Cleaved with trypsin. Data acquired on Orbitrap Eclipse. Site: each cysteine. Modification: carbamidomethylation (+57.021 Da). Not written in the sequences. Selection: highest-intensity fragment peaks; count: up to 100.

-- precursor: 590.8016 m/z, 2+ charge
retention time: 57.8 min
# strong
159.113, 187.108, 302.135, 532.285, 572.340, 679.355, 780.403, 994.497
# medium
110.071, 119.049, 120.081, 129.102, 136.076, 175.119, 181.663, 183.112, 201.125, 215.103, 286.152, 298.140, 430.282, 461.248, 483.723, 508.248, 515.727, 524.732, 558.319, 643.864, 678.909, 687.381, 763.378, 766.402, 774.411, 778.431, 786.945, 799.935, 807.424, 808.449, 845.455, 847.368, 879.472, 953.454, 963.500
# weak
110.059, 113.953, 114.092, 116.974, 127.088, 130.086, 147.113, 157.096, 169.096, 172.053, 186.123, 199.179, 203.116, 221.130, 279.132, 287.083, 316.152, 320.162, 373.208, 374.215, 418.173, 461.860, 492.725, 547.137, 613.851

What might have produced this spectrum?
SVDVTFASAQR - 99%

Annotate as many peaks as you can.
m/z 120.081: immonium F
m/z 159.113: a2
m/z 169.096: b2-H2O
m/z 175.119: y1
m/z 183.112: int(VT-H2O)
m/z 187.108: b2
m/z 201.125: int(VT)
m/z 215.103: int(VD)
m/z 286.152: y2-NH3
m/z 298.140: int(DVT-H2O)
m/z 302.135: b3
m/z 316.152: int(DVT)
m/z 320.162: int(TFA)
m/z 374.215: y3
m/z 461.248: y4
m/z 532.285: y5
m/z 679.355: y6
m/z 763.378: y7-NH3
m/z 780.403: y7
m/z 879.472: y8
m/z 994.497: y9